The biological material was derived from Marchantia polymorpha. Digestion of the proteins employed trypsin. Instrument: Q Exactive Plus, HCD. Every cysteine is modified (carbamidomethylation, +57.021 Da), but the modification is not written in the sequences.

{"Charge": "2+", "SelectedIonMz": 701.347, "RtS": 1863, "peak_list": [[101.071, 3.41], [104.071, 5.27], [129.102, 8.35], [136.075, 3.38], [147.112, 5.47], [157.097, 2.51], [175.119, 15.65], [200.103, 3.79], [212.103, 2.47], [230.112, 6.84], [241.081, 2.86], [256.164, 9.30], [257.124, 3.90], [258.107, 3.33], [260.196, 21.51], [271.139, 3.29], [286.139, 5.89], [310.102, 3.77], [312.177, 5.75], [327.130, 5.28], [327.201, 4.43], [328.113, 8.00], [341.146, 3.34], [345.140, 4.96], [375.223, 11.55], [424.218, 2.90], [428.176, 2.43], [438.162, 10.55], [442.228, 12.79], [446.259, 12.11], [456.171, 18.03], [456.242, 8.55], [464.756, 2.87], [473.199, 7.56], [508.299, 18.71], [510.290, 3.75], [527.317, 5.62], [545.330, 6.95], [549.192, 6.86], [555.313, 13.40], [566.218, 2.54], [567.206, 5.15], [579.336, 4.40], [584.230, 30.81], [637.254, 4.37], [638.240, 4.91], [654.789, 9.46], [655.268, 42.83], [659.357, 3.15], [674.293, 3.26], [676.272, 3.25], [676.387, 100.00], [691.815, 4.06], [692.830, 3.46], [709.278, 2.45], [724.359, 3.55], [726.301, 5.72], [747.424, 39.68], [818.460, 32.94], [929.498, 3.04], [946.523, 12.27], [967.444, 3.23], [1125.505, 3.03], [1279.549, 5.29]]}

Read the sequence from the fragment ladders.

Given a precursor m/z of 701.347 and a charge of 2+, the neutral mass equals 1400.679 Da.

y series, reading in from the C-terminus, initial value water plus a proton (19.018):
y1 175.119: +156.101 = R
y2 312.177: +137.058 = H
y4 508.299: +196.122 = a gap that fits P + V (order open)
y5 579.336: +71.037 = A
y6 676.387: +97.051 = P
y7 747.424: +71.037 = A
y8 818.460: +71.036 = A
y9 946.523: +128.063 = Q
The gap from the last y ion to the whole peptide (MH+) is 455.16, which corresponds to a gap that this step does not resolve

Starting from a proton (1.007), the b series reads from the N-terminus:
b? 328.113: +327.106 = a gap that this step does not resolve
b? 456.171: +128.058 = Q
b? 584.230: +128.059 = Q
b? 655.268: +71.038 = A
b? 726.301: +71.033 = A

Putting the steps together: <gap 327.106>QQAAPA<gap 196.122>HR. This is not a full sequence.

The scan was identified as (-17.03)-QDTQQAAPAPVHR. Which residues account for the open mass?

Gap 327.106 -> (-17.03)-QDT (327.107)
Gap 196.122 -> PV (196.121)
Whole peptide: calculated 1400.680 Da, measured 1400.679.

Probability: 0.99
Fragment assignments: 676.387: y_6, 655.268: b_6, 747.424: y_7, 818.460: y_8, 584.230: b_5, 508.299: y_4, 456.171: b_4, 175.119: y_1, 946.523: y_9, 438.162: b_4-H2O, 328.113: b_3, 473.199: int(DTQQ), 230.112: int(TQ), 312.177: y_2, 726.301: b_7, 327.130: int(DTQ-H2O), 567.206: b_5-NH3, 345.140: int(DTQ), 638.240: b_6-NH3, 579.336: y_5, 637.254: b_6-H2O, 257.124: int(QQ), 200.103: int(QA), 310.102: b_3-H2O, 692.830: prec-NH3 2+, 101.071: Q immonium, 271.139: int(QAA), 659.357: y_6-NH3, 929.498: y_9-NH3, 566.218: b_5-H2O, 212.103: int(TQ-H2O), 709.278: b_7-NH3, 428.176: a_4